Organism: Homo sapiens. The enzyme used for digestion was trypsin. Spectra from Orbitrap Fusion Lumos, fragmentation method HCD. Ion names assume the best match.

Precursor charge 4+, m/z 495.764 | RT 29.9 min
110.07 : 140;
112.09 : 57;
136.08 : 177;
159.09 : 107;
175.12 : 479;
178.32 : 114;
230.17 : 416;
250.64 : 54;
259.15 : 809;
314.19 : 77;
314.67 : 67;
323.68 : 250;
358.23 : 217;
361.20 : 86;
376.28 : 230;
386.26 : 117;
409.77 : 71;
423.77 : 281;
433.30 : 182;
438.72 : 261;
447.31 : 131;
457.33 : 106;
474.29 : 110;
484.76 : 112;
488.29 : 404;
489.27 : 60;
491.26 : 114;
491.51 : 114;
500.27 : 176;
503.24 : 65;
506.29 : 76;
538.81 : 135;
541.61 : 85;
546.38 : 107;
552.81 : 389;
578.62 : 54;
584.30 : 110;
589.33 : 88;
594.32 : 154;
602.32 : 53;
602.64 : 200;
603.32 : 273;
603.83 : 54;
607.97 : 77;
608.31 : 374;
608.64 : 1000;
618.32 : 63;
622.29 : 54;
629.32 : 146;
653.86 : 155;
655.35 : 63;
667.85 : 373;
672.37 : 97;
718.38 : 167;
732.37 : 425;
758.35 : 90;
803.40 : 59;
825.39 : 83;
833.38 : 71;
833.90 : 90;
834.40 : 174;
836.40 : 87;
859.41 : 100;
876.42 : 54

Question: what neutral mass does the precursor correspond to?
Multiplying (m/z − 1.00728) by 4 gives a neutral mass of 1979.027 Da.

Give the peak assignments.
{"175.12": "y1 +R", "259.15": "y3++ +WR", "323.68": "y4++ +E", "438.72": "y6++ +TE", "503.24": "y7++ +E", "541.61": "y10+++ +MK[+229.1629]E", "358.23": "b1 +[+229.1629]-Q", "489.27": "b2 +M", "423.77": "b3++ +K[+229.1629]", "488.29": "b4++ +E", "552.81": "b5++ +E", "667.85": "b7++ +TE", "732.37": "b8++ +E", "314.19": "y2-NH3", "500.27": "y3-NH3", "250.64": "y3-NH3++", "629.32": "y4-NH3", "314.67": "y4-H2O++", "758.35": "y5-NH3", "859.41": "y6-NH3", "803.40": "y10-NH3++", "594.32": "b6-H2O++", "491.26": "p-H2O++++", "491.51": "p-NH3++++", "112.09": "imm R-NH3", "159.09": "imm W", "230.17": "tag ion"}

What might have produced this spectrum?
[+229.1629]-QMK[+229.1629]EETEEWRR - 99%

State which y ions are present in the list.
y1, y3, y4, y6, y7 and y10.

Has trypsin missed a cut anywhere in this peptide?
Uncut after K3 and R10; total 2.